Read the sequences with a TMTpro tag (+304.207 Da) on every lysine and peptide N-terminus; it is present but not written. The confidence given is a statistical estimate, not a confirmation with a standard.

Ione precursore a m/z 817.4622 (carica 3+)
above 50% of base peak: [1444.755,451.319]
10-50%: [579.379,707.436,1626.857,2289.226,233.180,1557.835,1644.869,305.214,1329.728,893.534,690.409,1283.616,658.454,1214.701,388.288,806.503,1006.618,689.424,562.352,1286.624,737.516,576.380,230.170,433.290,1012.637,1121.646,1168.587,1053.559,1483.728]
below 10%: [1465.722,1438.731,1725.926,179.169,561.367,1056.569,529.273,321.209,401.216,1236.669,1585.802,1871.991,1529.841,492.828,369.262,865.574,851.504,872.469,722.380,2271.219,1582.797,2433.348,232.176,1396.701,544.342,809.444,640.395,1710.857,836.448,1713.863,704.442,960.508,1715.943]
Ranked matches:
#1 KQFSDDDLSVQQK (0.99)
Modifications: only the fixed ones | Molecular formula: C89[13C]21H179N21[15N]6O34 | Monoisotopic mass: 2449.3634 Da | Explained intensity: 67%
Peak identities: cleaved tag = 305.214, b1^2 = 369.262, b2^2 = 433.290, y1 = 451.319, y11^3 = 529.273, y2-H2O = 561.367, y2-NH3 = 562.352, y2 = 579.379, y3-H2O = 689.424, y3-NH3 = 690.409, y3 = 707.436, b1 = 737.516, y4 = 806.503, b2 = 865.574, b10^2 = 872.469, y5 = 893.534, y6 = 1006.618, b3 = 1012.637, y7 = 1121.646, b5 = 1214.701, y8 = 1236.669, b6 = 1329.728, y10 = 1438.731, b7 = 1444.755, a8 = 1529.841, b8 = 1557.835, y11 = 1585.802, b9-H2O = 1626.857, b9 = 1644.869, y12 = 1713.863, b10-H2O = 1725.926, b11 = 1871.991

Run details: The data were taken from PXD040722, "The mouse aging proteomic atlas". The origin of the sample is Mus musculus. Conditions of this sample: strain: C57BL/6J; genotype: wild type; mixed in run: ages 6, 15, 24 and 30 months. Peptides were generated by digestion with trypsin. For these measurements the instrument was Orbitrap Fusion Lumos.